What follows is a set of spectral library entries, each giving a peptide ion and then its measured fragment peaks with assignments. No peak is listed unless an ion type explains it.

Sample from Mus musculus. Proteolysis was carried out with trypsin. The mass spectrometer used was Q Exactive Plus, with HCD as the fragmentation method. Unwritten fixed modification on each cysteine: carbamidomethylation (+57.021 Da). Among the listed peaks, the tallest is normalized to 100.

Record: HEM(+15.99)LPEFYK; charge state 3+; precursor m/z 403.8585
1. 84.045:9 = immonium E-H2O
2. 84.081:21 = immonium K-NH3
3. 86.097:100 = immonium L/I
4. 102.055:2 = immonium E
5. 110.071:35 = immonium H
6. 120.081:27 = immonium F
7. 129.102:31 = y1-H2O
8. 130.086:19 = y1-NH3
9. 136.075:20 = immonium Y
10. 147.112:29 = y1
11. 198.570:2 = b3-H2O 2+
12. 207.576:6 = b3 2+
13. 239.113:2 = a2
14. 249.098:3 = b2-H2O
15. 267.108:21 = b2
16. 292.167:2 = y2-H2O
17. 310.176:16 = y2
18. 342.174:3 = y5 2+
19. 350.144:6 = b3-CH4SO
20. 374.170:14 = internal-PEF
21. 396.133:25 = b3-H2O
22. 414.143:33 = b3
23. 499.231:8 = a4
24. 527.226:20 = b4
25. 568.276:10 = y4-H2O
26. 586.282:8 = y4
27. 683.340:18 = y5
How sure: confident, 99%

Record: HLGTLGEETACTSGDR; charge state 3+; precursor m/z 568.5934
1. 133.043:24 = immonium C(cam)
2. 141.066:3 = internal-GT-H2O
3. 143.118:14 = internal-LG-CO
4. 145.097:4 = internal-TA-CO
5. 158.093:3 = y1-NH3
6. 159.076:4 = internal-GT
7. 171.113:13 = internal-LG
8. 173.092:4 = internal-TA
9. 175.119:39 = y1
10. 187.071:19 = internal-GE
11. 203.101:2 = internal-ET-CO
12. 213.086:16 = internal-ET-H2O
13. 223.155:19 = a2
14. 231.097:3 = internal-ET
15. 232.074:2 = internal-AC
16. 251.150:30 = b2
17. 262.083:3 = internal-CT
18. 308.172:3 = b3
19. 347.167:20 = y3
20. 348.141:4 = y6 2+
21. 391.208:11 = b4-H2O
22. 409.218:14 = b4
23. 434.199:45 = y4
24. 460.723:3 = b9-H2O 2+
25. 469.732:3 = b9 2+
26. 494.307:5 = a5
27. 504.291:15 = b5-H2O
28. 522.302:29 = b5
29. 535.246:62 = y5
30. 561.314:5 = b6-H2O
31. 579.322:37 = b6
32. 677.266:4 = y6-H2O
33. 678.254:3 = y6-NH3
34. 680.370:4 = a7
35. 690.359:9 = b7-H2O
36. 695.276:100 = y6
37. 708.365:53 = b7
38. 766.314:54 = y7
39. 809.413:3 = a8
40. 837.408:35 = b8
41. 867.362:21 = y8
42. 920.446:32 = b9-H2O
43. 938.454:9 = b9
44. 991.487:4 = b10-H2O
45. 1009.493:11 = b10
How sure: confident, 99%

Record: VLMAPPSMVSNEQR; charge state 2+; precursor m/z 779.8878
1. 141.102:5 = internal-AP-CO
2. 169.097:4 = internal-AP
3. 175.118:7 = y1
4. 185.164:31 = a2
5. 202.083:6 = internal-SN
6. 213.159:62 = b2
7. 303.175:11 = y2
8. 344.199:25 = b3
9. 572.774:47 = y10 2+
10. 633.292:10 = y5
11. 732.365:7 = y6
12. 1047.488:39 = y9
13. 1127.500:7 = y10-NH3
14. 1144.536:100 = y10
15. 1215.569:19 = y11
16. 1346.634:7 = y12
How sure: confident, 99%

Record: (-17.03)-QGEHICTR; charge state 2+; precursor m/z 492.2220
1. 74.061:31 = immonium T
2. 84.045:26 = a1
3. 86.097:44 = immonium L/I
4. 102.055:28 = immonium E
5. 110.072:90 = immonium H
6. 112.087:10 = immonium R-NH3
7. 133.043:7 = immonium C(cam)
8. 169.061:6 = b2
9. 175.120:25 = y1
10. 276.164:11 = y2
11. 343.673:25 = y5 2+
12. 407.168:51 = a4
13. 435.163:82 = b4
14. 436.201:82 = y3
15. 549.283:100 = y4
16. 686.339:8 = y5
How sure: confident, 99%